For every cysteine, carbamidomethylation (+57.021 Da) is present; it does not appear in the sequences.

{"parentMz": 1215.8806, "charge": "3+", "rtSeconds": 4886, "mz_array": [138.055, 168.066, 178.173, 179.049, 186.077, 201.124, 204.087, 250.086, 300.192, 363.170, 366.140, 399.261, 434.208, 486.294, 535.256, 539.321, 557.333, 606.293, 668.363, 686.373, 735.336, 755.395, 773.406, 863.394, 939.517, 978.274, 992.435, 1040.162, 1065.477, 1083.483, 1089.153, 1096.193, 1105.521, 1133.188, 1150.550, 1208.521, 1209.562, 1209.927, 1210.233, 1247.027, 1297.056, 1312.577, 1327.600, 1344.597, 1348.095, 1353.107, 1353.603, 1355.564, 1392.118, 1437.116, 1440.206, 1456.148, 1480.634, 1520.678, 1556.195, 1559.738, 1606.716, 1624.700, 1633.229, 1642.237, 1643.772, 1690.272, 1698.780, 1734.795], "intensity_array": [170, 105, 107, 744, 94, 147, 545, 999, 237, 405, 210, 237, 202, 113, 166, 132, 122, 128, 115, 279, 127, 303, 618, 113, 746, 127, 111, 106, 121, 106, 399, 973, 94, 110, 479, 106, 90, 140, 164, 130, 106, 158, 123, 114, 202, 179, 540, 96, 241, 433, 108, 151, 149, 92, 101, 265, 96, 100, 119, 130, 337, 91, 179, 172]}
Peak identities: 250.086 = y2 | 179.049 = y1 | 773.406 = b8 | 1437.116 = y26²⁺ | 363.170 = y3 | 755.395 = b8-H2O | 686.373 = b7 | 1392.118 = b25²⁺ | 300.192 = b3 | 399.261 = b4 | 434.208 = y4 | 1698.780 = b32²⁺ | 535.256 = y5 | 1456.148 = b27²⁺ | 1480.634 = y27²⁺ | 201.124 = b2 | 539.321 = b6-H2O | 1642.237 = b31²⁺ | 606.293 = y6 | 735.336 = y7 | 1327.600 = b24²⁺ | 557.333 = b6 | 1633.229 = b31-H2O²⁺ | 668.363 = b7-H2O | 863.394 = y9 | 486.294 = b5 | 992.435 = y10 | 1556.195 = b29²⁺ | 1606.716 = b30²⁺ | 1105.521 = y11 | 1690.272 = b32-NH3²⁺
Proposed sequence: TVVVSAESPPQMDESSCPSHQTWLEGAEATALAC
Probability correct: 0.99
Mods: only the fixed ones | Molecular formula: C152H237N41O57S3 | Theoretical neutral mass: 3644.6069 Da | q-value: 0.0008 | Protein: Intercellular adhesion molecule 5 (Icam5, Q60625) | Residues: 656-689 | Species: Mus musculus

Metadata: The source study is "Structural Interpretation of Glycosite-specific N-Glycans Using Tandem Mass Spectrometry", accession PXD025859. Proteins were digested with trypsin. The measurements used Orbitrap Fusion Lumos as the mass spectrometer and HCD for fragmentation.